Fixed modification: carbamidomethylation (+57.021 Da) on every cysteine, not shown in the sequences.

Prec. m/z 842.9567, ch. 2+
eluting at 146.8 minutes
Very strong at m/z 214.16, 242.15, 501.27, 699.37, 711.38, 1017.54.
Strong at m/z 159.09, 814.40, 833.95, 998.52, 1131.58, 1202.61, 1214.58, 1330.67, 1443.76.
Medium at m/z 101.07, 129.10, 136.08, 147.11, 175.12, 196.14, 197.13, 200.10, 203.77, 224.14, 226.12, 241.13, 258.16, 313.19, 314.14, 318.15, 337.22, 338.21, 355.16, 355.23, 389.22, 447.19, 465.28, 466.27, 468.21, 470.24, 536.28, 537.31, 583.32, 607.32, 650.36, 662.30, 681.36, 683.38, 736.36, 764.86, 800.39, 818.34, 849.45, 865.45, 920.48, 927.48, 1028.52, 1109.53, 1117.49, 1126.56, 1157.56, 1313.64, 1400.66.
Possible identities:
  QIIQANPALEAFGNAK (confidence 0.99)
Precursor mass error: +2.6 ppm
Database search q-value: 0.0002
Termini: one end was not made by the enzyme
Labelled peaks: a1 (101.07), y1-H2O (129.10), y1 (147.11), internal QA (200.10), a2 (214.16), b2-H2O (224.14), b2 (242.15), internal IQA (313.19), internal QAN (314.14), b3-H2O (337.22), b3-NH3 (338.21), b3 (355.23), y4 (389.22), b4-H2O (465.28), b4-NH3 (466.27), y5 (536.28), b5-NH3 (537.31), y6 (607.32), b6-H2O (650.36), y7 (736.36), precursor-H2O++ (833.95), y8 (849.45), y9 (920.48), y10 (1017.54), y11 (1131.58), y12 (1202.61), y13-NH3 (1313.64), y13 (1330.67), y14 (1443.76)

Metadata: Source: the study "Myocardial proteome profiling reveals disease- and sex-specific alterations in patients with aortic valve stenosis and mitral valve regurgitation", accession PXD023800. Sample origin: Homo sapiens. Conditions of this sample: run type: pooled QC; method: Q Exactive HF-X, label-free data-dependent acquisition, unfractionated. The sample was digested using trypsin. Precursors were fragmented using HCD.